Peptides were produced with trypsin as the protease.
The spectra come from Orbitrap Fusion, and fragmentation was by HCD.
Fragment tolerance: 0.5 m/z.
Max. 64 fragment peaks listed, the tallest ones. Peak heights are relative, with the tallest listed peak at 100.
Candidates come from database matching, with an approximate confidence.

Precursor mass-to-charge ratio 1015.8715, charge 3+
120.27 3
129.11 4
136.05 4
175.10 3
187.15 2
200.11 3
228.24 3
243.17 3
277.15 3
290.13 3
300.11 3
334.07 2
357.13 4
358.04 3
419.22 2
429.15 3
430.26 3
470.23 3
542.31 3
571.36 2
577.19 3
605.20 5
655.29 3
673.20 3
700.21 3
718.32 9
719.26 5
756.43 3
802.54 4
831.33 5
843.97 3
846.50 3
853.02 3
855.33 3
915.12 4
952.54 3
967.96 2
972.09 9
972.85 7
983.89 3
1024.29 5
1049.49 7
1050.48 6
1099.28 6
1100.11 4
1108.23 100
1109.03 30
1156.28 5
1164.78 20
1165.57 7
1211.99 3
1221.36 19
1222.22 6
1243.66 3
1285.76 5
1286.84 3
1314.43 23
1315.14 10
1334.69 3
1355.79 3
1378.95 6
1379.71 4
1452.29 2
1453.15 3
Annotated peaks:
- y1 +R, 175.10
- y8, 952.54
- y9 +P, 1049.49
- y12 +ATL, 1334.69
- y14++ +RL, 802.54
- y18++, 1024.29
- y20++ +PA, 1108.23
- y21++ +I, 1164.78
- y22++ +L, 1221.36
- y23++ +E, 1285.76
- y24++ +G, 1314.43
- y25++ +E, 1378.95
- y26++ +F, 1452.29
- b3 +AAF, 290.13
- b4 +E, 419.22
- b6 +GE, 605.20
- b7 +L, 718.32
- b8 +I, 831.33
- y5-NH3, 542.31
- b7-H2O, 700.21
- Y immonium, 136.05
- b7 M+1, 719.26
- y9 M+1, 1050.48
Possible peptides:
  AAFEGELIPASQIDRLATLPTYEEAIAR (confidence 0.99)
Modified residues: none
Molecular formula: C136H217N35O44
Calculated monoisotopic mass: 3044.5819 Da
Mass error: +3.5 ppm
Explained intensity: 58%
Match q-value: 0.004
Order taken from the database: P9-A10, S11-D14, R15-L16, A17-L19, T21-A27